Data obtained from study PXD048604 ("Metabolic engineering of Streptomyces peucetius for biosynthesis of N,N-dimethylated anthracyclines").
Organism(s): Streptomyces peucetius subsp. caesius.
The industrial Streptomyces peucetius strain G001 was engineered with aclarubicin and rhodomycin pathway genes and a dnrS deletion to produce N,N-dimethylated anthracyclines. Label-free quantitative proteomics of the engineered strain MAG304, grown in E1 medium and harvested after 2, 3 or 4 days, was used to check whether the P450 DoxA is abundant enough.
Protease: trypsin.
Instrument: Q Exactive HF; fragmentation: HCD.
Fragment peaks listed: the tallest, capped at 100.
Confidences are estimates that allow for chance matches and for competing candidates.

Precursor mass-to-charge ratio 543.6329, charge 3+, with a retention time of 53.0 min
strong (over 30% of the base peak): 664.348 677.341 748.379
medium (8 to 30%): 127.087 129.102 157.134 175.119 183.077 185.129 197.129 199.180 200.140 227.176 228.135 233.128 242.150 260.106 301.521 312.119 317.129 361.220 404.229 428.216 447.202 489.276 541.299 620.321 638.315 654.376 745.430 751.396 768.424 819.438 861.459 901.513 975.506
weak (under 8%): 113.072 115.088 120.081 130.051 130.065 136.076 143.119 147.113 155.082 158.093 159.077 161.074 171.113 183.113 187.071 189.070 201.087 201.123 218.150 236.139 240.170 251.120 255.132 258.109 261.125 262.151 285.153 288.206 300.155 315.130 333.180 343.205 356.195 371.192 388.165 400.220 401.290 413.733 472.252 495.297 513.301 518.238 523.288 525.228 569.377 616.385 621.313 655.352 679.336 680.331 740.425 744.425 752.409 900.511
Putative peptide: ILGEAGLNIAGMQVSR (99%)
Modifications: none | Chemical formula: C69H121N21O22S | Calculated monoisotopic mass: 1627.8716 Da | Error: +3.2 ppm | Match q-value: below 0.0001 | Protein match: D-3-phosphoglycerate dehydrogenase (serA, A0ABY6IC59) | Residues: 474-489
Assignments: y1 (175.12), y2 (262.15), y3 (361.22), y4 (489.28), y5 (620.32), y6 (677.34), y7 (748.38), y8 (861.46), y9 (975.51), b2 (227.18), b6 (541.30), b7 (654.38), b8 (768.42), y1-NH3 (158.09), y3-H2O (343.21), y4-NH3 (472.25), y4-H2O 2+ (236.14), y13-H2O 2+ (664.35), b6-H2O (523.29), b8-NH3 (751.40), a2 (199.18), a6 (513.30), LG-CO internal (143.12), GE-CO internal (159.08), GM-CO internal (161.07), LG internal (171.11), EA-H2O internal (183.08), GE internal (187.07), GM internal (189.07), LN-CO internal (200.14), EA internal (201.09), LN internal (228.14), GEA internal (258.11), MQ internal (260.11), GLN internal (285.15), LGE internal (300.16), GEAG internal (315.13), GMQ internal (317.13), AGLN internal (356.20), LGEA internal (371.19), AGMQ internal (388.17)
Likely interfering peptide: ALGVEVDLLR, 2+, precursor 542.82. Ions: b2 (185.13), b3 (242.15), y2 (288.21), y3 (401.29), y6 (744.43), y8 (900.51)